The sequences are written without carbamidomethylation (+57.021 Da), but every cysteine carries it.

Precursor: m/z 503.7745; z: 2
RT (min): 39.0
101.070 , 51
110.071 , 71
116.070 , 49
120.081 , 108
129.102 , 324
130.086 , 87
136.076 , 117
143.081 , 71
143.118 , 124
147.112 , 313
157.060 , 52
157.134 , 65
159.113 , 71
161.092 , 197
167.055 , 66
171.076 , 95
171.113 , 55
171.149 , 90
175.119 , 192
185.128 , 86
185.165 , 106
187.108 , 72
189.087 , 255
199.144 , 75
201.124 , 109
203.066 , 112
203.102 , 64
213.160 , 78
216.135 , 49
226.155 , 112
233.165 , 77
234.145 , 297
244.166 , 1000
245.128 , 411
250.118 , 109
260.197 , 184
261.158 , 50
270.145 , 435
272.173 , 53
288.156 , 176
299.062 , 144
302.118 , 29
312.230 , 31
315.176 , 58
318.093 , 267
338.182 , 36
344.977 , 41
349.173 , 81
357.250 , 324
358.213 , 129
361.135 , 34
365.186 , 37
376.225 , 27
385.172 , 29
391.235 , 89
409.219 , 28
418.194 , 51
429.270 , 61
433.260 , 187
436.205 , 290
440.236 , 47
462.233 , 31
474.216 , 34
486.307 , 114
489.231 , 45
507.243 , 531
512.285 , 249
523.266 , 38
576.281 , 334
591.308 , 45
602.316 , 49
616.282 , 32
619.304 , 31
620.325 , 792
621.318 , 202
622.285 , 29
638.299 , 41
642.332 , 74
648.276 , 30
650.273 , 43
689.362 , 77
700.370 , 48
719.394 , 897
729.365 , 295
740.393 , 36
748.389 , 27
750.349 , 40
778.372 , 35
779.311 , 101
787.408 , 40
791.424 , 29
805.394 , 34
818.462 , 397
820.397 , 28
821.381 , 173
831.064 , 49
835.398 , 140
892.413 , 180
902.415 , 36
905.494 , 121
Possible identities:
1. TSVVLASDSK [0.99]
Modified residues: none
Elemental formula: C42H75N11O17
Monoisotopic mass: 1005.5342 Da
Observed mass: 1005.534 Da
Peaks accounted for: 129.10 = y1-18 | 130.09 = y1-17 | 147.11 = y1 | 161.09 = a2 | 171.08 = b2-18 | 189.09 = b2 | 216.14 = y2-18 | 234.15 = y2 | 270.15 = b3-18 | 288.16 = b3 | 312.23 = internal VVL | 349.17 = y3 | 361.14 = internal ASDS | 418.19 = y4-18 | 436.21 = y4 | 489.23 = y5-18 | 507.24 = y5 | 602.32 = y6-18 | 620.33 = y6 | 719.39 = y7 | 818.46 = y8 | 905.49 = y9

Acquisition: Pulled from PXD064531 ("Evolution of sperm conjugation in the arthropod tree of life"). Peptides were generated by digestion with trypsin. Which instrument? Orbitrap Fusion Lumos.